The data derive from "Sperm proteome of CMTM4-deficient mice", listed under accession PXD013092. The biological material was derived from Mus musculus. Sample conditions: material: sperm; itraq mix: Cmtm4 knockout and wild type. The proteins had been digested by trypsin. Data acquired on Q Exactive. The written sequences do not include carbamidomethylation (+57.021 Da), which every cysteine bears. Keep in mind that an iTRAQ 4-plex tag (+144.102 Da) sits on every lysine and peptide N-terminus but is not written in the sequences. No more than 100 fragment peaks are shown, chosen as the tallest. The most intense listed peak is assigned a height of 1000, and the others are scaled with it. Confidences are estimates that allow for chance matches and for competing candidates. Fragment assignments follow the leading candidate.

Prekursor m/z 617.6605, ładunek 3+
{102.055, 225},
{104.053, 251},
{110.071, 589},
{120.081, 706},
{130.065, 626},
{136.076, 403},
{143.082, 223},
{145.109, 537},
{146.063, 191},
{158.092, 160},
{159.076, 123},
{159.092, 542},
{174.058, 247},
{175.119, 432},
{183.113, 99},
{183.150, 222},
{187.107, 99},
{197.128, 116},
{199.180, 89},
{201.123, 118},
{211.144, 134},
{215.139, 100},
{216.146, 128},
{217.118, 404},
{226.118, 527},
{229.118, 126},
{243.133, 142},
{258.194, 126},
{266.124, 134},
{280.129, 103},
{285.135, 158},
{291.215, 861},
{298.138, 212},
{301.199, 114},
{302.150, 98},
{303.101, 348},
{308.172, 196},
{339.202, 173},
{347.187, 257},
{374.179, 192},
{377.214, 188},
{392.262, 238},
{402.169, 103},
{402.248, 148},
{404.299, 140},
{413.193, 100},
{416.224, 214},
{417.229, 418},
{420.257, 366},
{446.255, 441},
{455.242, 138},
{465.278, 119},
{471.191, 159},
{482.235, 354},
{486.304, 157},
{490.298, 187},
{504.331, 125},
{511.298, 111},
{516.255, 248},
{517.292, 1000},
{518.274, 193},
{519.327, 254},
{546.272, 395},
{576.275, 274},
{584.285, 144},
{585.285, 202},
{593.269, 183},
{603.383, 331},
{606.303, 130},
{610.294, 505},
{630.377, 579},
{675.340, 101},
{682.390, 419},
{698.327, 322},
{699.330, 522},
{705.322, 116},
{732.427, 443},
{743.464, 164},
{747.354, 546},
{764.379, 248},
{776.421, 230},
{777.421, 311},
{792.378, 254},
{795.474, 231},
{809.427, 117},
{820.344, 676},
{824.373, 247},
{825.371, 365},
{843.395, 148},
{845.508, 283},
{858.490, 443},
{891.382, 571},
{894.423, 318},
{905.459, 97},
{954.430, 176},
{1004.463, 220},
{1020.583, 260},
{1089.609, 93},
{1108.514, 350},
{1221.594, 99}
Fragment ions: y1 +R 175.119; y4 +YSG 482.235; y5 +Q 610.294; y6 +H 747.354; y6^2 374.179; y7 +F 894.423; y9 +DV 1108.514; y10 +I 1221.594; b1 +A 216.146; b2 +M 347.187; b3 +V 446.255; b4 +A 517.292; b5 +L 630.377; b6 +I 743.464; b7 +D 858.490; y1-NH3 158.092; y3-NH3 302.150; y5-NH3 593.269; int FHQ 413.193; imm(M) 104.053; imm(H) 110.071; imm(F) 120.081; imm(Y) 136.076; tag ion 145.109
Suggested sequence: AMVALIDVFHQYSGR
Confidence in the match: 99%
Next best: none in contention
Mods: only the fixed ones
Monoisotopic mass: 1849.9631 Da
Precursor mass error: -1.8 ppm
Cleavages seen: 12 of 14
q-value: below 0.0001
Protein match: Protein S100-B (S100b, P50114)
Location: 7-21
Precursor neutral mass: 1849.960 Da
Order not shown by the fragments: Y12-G14